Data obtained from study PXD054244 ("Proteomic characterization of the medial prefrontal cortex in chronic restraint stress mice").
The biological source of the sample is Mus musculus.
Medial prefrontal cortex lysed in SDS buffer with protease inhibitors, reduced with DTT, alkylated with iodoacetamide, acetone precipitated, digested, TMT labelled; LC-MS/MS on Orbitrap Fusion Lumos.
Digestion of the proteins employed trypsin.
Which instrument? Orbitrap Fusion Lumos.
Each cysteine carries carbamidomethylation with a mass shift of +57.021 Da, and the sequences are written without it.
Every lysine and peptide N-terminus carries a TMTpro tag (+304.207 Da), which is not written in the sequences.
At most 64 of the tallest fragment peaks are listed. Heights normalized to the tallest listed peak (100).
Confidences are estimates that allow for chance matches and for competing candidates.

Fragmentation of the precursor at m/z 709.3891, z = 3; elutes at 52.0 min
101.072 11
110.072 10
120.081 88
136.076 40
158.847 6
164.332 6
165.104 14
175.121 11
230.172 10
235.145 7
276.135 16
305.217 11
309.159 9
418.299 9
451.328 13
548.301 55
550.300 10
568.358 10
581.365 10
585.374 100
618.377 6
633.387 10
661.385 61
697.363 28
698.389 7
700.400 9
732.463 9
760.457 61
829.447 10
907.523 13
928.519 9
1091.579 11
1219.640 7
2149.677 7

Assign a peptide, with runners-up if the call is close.
  QDLVFQYVEDPTIVR 99%

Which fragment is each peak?
  175.121 y(1)+
  585.374 y(5)+
  700.400 y(6)+
  829.447 y(7)+
  928.519 y(8)+
  1091.579 y(9)+
  1219.640 y(10)+
  548.301 b(2)+
  661.385 b(3)+
  760.457 b(4)+
  907.523 b(5)+
  568.358 y(5)-NH3+
  633.387 a(3)+
  732.463 a(4)+
  276.135 internal-FQ
  101.072 immonium Q
  120.081 immonium F
  136.076 immonium Y
  305.217 cleaved tag

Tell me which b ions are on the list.
b2, b3, b4 and b5.

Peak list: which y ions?
y1, y5, y6, y7, y8, y9 and y10.

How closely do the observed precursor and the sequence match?
The calculated m/z is 709.3866, so the error is +3.5 ppm.

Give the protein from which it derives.
Plexin-A4 (Plxna4, Q80UG2), residues 1029 to 1043.